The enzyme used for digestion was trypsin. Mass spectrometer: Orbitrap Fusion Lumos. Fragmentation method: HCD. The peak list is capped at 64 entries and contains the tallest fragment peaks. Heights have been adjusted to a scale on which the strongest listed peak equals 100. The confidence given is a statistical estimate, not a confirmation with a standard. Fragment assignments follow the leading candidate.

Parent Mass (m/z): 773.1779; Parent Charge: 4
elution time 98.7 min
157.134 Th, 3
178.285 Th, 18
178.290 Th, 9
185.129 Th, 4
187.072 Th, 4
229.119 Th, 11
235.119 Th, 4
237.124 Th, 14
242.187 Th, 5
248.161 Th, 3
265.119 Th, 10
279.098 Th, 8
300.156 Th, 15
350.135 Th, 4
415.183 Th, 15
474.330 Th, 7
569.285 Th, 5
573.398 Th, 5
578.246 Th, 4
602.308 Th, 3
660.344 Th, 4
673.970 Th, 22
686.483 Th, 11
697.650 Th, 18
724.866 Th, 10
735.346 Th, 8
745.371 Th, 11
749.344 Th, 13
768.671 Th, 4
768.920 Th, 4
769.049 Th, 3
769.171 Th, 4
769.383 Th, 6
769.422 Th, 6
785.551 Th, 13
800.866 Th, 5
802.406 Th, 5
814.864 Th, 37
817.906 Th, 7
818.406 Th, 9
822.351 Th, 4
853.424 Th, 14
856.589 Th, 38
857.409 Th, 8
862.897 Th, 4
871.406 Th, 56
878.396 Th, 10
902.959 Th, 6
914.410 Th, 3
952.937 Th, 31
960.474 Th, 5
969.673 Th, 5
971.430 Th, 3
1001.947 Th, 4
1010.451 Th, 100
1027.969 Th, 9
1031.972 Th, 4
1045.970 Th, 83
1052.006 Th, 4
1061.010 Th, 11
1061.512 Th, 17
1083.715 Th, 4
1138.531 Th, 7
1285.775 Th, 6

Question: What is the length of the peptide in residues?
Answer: It contains 27 residues.

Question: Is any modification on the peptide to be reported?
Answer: No reportable modification.

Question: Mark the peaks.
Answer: 248.161: y2 +TK | 474.330: y4 +LL | 573.398: y5 +V | 686.483: y6 +L | 785.551: y7 +V | 856.589: y8 +A | 969.673: y9 +I | 1083.715: y10 +N | 1285.775: y12 +DS | 235.119: b2 +HP | 660.344: b11^2+ | 724.866: b12^2+ +E | 817.906: b13^2+ +W | 853.424: b14^2+ +A | 569.285: b14^3+ | 902.959: b15^2+ +V | 602.308: b15^3+ | 960.474: b16^2+ +D | 1061.010: b18^2+ +SN | 745.371: b19^3+ +I | 769.049: b20^3+ +A | 802.406: b7-NH3 | 1052.006: b18-H2O^2+ | 768.671: precursor-H2O^4+ | 768.920: precursor-NH3^4+ | 769.171: precursor-NH3^4+ M+1 | 769.383: b20^3+ M+1 | 769.422: precursor-NH3^4+ M+2 | 818.406: b13^2+ M+1 | 1061.512: b18^2+ M+1

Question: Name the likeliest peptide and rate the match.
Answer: HPLKDLDQQMIEWAVDSNIAVLVLLTK
Posterior probability: 0.99
Also possible: none close

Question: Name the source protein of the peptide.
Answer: Probable GTP-binding protein EngB (engB, Q8X8H0), residues 120 to 146.

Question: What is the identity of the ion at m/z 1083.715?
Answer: What appears at m/z 1083.715 is y10, namely the last 10 residues (NIAVLVLLTK), charge 1+.

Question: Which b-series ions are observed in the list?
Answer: b2, b11, b12, b13, b14, b15, b16, b18, b19 and b20.

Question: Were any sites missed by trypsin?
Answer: 1: after K4.